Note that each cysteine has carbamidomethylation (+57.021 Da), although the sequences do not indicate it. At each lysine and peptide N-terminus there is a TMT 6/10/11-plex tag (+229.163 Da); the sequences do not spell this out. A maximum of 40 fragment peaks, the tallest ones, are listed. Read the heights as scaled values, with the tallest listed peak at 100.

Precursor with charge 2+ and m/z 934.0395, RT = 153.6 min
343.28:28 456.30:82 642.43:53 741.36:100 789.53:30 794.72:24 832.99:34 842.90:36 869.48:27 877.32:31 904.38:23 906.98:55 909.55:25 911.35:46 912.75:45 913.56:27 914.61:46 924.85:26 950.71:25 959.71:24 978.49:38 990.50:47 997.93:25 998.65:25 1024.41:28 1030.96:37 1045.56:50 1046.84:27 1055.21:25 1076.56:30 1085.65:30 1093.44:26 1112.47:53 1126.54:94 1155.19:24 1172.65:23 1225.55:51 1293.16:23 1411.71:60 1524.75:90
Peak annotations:
- 741.36: y6
- 998.65: y8
- 1112.47: y9
- 1225.55: y10
- 1411.71: y11
- 1524.75: y12
- 343.28: b1
- 456.30: b2
- 642.43: b3
- 869.48: b5
- 1126.54: b7
- 924.85: p-H2O²⁺
Candidate: ILWLNQEPEIQVR - 99%
PTMs: only the fixed ones
Calculated monoisotopic mass: 1866.0566 Da
Mass error: +4.2 ppm
From protein: Constitutive coactivator of peroxisome proliferator-activated receptor gamma (FAM120B, Q96EK7)

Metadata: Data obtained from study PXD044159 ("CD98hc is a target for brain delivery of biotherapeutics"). Taxon: Homo sapiens. enzyme=trypsin. Peptides were fragmented with CID and the spectra were recorded on Orbitrap Fusion. Low-resolution MS/MS; allow 0.5 m/z on fragment masses.